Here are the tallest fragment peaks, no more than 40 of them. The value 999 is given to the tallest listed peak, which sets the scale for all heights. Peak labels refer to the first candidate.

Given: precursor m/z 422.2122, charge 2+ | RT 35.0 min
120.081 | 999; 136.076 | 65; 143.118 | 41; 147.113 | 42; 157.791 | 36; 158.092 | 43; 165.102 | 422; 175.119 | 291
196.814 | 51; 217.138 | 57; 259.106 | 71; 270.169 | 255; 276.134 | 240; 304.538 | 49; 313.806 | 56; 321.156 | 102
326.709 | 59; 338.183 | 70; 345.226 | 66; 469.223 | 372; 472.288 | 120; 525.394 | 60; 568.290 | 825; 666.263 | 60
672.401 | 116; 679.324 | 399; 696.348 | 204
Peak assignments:
- 175.119: y1 +R
- 338.183: y2 +Y
- 469.223: y3 +M
- 568.290: y4 +V
- 696.348: y5 +Q
- 276.134: b2 +FQ
- 158.092: y1-NH3
- 321.156: y2-NH3
- 679.324: y5-NH3
- 259.106: b2-NH3
- 120.081: imm F
- 136.076: imm Y
Rank 1: FQVMYR
Conf.: very high
Other possibilities: nothing close
Monoisotopic mass: 842.4109 Da
Intensity explained: 71%
Taxon: Homo sapiens

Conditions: The sample was sourced from Homo sapiens. The peptides result from digestion with trypsin. Peptide fragmentation: HCD.